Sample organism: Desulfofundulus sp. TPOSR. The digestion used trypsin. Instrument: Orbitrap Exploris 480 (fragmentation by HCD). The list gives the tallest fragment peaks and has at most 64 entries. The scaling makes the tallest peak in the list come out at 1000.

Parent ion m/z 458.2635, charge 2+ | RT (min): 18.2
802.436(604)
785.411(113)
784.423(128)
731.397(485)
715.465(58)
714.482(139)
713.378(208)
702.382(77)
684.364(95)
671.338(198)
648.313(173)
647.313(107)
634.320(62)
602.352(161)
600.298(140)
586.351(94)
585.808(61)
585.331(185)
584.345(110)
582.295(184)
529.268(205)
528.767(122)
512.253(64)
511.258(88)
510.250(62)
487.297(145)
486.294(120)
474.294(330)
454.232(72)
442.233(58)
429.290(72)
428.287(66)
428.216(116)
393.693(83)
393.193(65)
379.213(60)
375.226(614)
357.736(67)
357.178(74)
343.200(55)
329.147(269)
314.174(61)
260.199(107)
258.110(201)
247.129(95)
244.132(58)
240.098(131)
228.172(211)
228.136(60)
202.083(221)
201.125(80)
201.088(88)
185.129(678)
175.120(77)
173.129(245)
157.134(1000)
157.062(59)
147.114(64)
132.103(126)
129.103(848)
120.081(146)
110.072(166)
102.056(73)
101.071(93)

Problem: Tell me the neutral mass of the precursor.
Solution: Applying (m/z − 1.00728) × 2 yields 914.512 Da.

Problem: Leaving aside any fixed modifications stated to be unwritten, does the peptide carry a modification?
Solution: No, nothing to report.

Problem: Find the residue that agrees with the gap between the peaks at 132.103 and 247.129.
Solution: The interval measures 115.026 and matches aspartate (D), residue mass 115.027.

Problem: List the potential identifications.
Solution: LAEQVKDL
Conf.: very strong
Not ruled out: nothing close

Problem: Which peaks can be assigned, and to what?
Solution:
mz,ion
101.07,immonium Q
102.06,immonium E
132.10,y1
157.13,a2
185.13,b2
201.09,int AE
228.14,int QV
228.17,int VK
240.10,int EQ-H2O
244.13,int KD
247.13,y2
258.11,int EQ
314.17,b3
329.15,int AEQ
343.20,int VKD
357.18,int EQV
375.23,y3
428.22,int AEQV
442.23,b4
474.29,y4
584.35,y5-H2O
585.33,y5-NH3
602.35,y5
713.38,y6-H2O
731.40,y6
784.42,b7
785.41,y7-NH3
802.44,y7

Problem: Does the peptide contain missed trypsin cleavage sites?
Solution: 1 skipped, after K6.

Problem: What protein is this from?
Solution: Translation initiation factor IF-3 (infC, A0A1M6F777, Desulfofundulus thermosubterraneus), residues 154 to 161.

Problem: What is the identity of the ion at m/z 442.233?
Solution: m/z 442.233 is identified as b4, representing the first 4 residues (LAEQ), charge 1+.

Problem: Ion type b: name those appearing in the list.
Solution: b2, b3, b4 and b7.